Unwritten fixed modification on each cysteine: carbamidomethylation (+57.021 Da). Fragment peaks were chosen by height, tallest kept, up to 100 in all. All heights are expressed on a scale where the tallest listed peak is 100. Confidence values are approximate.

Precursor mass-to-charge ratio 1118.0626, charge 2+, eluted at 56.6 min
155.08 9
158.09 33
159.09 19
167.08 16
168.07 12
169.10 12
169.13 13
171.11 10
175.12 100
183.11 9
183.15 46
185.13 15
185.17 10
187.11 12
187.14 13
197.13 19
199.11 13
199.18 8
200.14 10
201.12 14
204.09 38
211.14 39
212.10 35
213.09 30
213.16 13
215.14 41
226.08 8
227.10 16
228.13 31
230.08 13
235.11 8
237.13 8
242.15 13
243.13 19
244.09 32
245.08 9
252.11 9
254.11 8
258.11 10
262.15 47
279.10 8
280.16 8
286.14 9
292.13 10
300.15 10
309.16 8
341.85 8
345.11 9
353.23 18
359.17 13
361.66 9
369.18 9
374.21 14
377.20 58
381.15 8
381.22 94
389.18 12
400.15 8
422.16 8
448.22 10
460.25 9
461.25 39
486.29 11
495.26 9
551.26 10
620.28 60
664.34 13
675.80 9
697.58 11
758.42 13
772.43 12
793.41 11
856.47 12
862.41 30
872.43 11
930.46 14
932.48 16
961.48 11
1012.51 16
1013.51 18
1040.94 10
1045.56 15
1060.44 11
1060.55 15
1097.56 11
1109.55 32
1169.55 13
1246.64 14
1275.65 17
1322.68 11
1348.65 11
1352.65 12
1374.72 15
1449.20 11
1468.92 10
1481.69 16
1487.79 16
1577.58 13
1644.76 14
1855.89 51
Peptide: [Gln->pyro-Glu]-QLRPLYEEYVVLENEMAR
P(correct): 0.99
Modifications: cyclisation to pyroglutamate on the N-terminus | Chemical formula: C100H155N25O31S | Monoisotopic mass: 2234.1042 Da | Precursor error: +2.9 ppm | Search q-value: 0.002 | Order not shown by the fragments: Q1-R3, P4-L5, L12-E13, N14-E15, M16-A17
Marked peaks:
158.09 → y1-NH3+
175.12 → y1+
197.13 → a2+
353.23 → a3+
374.21 → int PLY
377.20 → y3+
381.22 → b3+
422.16 → int YEE
461.25 → b4-NH3+
620.28 → y5+
862.41 → y7+
961.48 → y8+
1012.51 → b8+
1013.51 → b8+ iso1
1060.55 → y9+
1109.55 → precursor-NH3++
1352.65 → y11+
1481.69 → y12+
1644.76 → y13+

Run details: Protease: trypsin. Run on Q Exactive, fragmented with HCD.